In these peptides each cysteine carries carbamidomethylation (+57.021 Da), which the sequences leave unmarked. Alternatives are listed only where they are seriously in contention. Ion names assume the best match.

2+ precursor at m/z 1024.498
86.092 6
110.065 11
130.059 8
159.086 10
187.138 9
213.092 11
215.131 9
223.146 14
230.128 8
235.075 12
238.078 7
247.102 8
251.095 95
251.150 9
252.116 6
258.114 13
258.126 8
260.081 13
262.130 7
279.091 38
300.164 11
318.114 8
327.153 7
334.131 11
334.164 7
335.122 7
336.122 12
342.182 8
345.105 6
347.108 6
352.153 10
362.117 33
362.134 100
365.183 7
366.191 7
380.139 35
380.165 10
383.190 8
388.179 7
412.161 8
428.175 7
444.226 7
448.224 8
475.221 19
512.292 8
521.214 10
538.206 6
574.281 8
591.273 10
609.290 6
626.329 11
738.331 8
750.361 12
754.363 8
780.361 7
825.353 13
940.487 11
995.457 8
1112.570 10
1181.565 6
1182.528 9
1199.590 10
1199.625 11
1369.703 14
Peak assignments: y(4) (512.292); y(5) +N (626.329); y(8) +SVQ (940.487); b(3) +DYT (380.139); y(5)-NH3 (609.290); y(11)-H2O (1181.565); y(11)-NH3 (1182.528); y(11)-H2O 2+ (591.273); b(3)-H2O (362.134); b(4)-H2O (475.221); a(3) (352.153); internal-QNH (380.165); internal-WAVS (444.226)
First choice: DYTIWAVSGDSVQNHIDK (0.60)
Observed mass: 2046.981 Da

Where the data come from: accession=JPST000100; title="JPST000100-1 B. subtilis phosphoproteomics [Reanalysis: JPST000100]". Taxonomy: Bacillus subtilis. Conditions of this sample: extract: phosphopeptide enrichment. The protease here was trypsin. Spectrometer: TripleTOF 5600.